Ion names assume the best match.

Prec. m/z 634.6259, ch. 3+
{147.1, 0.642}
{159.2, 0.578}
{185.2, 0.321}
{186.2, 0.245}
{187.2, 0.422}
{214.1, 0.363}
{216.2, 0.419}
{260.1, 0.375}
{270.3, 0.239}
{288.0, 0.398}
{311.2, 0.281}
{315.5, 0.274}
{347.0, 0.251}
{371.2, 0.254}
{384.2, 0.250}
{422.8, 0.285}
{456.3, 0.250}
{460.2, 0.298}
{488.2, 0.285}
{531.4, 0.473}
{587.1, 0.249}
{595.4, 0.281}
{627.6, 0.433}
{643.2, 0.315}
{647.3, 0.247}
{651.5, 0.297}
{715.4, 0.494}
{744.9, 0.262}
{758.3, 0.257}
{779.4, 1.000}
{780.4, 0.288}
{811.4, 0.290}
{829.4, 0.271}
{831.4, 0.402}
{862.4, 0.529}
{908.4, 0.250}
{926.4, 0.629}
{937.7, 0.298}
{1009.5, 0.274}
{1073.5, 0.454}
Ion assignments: 147.1 = y1+; 460.2 = y4+; 531.4 = y5+; 779.4 = y7+; 187.2 = b2+; 288.0 = b3+; 758.3 = b7+; 371.2 = y3-H2O+; 270.3 = b3-H2O+; 384.2 = b4-H2O+; 159.2 = a2+; 260.1 = y2+ or a3+; 780.4 = y7+ isotope
Peptide matches:
1. N[+0.9840]ATNVEQSFMTM[+15.9949]AAEIK (confidence 85%)
2. NATN[+0.9840]VEQSFMTM[+15.9949]AAEIK (confidence 5%)
These differ only in where the modification sits.
Modified residues: deamidation on N1 and oxidation on M12
Cleavages seen: 7 of 16

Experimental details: Organisms in this study: Homo sapiens and Mus musculus. Experimental condition: extract: in-gel tryptic digest. Digestion protease: trypsin. Mass spectrometer Orbitrap Fusion Lumos, fragmentation HCD. Expect fragment mass errors of up to 0.5 m/z.